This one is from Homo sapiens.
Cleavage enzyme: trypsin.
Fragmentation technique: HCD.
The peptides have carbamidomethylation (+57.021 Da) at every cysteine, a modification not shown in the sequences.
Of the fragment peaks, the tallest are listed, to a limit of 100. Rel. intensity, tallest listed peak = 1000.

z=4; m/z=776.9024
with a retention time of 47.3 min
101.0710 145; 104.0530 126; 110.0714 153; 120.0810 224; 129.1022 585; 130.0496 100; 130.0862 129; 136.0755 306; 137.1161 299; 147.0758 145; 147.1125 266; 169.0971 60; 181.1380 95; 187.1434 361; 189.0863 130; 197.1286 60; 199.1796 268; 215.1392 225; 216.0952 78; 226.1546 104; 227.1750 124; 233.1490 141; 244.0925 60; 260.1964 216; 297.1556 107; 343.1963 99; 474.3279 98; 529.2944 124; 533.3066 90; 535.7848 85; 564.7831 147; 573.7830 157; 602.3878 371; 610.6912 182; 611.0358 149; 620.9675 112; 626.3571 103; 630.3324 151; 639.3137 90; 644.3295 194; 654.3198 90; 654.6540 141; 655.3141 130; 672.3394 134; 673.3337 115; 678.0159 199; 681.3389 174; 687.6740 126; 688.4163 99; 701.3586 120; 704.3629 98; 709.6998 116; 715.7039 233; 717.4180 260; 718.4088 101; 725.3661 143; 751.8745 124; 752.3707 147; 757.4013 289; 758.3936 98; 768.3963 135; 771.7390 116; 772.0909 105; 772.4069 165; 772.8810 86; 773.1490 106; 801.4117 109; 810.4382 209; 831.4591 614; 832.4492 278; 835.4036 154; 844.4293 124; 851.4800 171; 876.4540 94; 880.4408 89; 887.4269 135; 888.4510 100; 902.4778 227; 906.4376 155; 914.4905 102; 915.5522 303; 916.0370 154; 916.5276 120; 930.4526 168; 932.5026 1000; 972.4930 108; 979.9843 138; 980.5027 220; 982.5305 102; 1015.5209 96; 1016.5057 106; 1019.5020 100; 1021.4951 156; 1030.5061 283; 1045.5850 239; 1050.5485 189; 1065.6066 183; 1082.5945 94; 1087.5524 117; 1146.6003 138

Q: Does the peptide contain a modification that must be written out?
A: None.

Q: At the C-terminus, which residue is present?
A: Lysine, symbol K.

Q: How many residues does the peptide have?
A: Residue count: 30.

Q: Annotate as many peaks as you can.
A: 147.1125 = y1 +K; 260.1964 = y2 +L; 187.1434 = y3(2+) +I; 474.3279 = y4 +T; 602.3878 = y6 +GA; 717.4180 = y7 +D; 831.4591 = y8 +N; 932.5026 = y9 +T; 1045.5850 = y10 +I; 189.0863 = b2 +TS; 772.4069 = b8; 887.4269 = b9 +D; 1015.5209 = b10 +K; 573.7830 = b11(2+) +M; 630.3324 = b12(2+) +I; 751.8745 = b14(2+) +QD; 844.4293 = b16(2+) +GK; 930.4526 = b18(2+) +GD; 979.9843 = b19(2+) +V; 1030.5061 = b20(2+) +T; 129.1022 = y1-H2O; 130.0862 = y1-NH3; 914.4905 = y9-H2O; 564.7831 = b11-H2O(2+); 1021.4951 = b20-H2O(2+); 244.0925 = internal DGA; 343.1963 = internal GATI; 101.0710 = Q immonium; 104.0530 = M immonium; 752.3707 = b14(2+) isotope

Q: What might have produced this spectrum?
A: TSLGPKGMDKMIQDGKGDVTITNDGATILK
Probability correct: 99%

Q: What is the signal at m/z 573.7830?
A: The annotation at m/z 573.7830 is b11(2+), which stands for the first 11 residues (TSLGPKGMDKM), charge 2+.

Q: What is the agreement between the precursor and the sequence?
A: A theoretical m/z of 776.9046 puts the error at -2.8 ppm.

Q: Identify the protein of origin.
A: T-complex protein 1 subunit delta (CCT4, P50991), residues 50 to 79.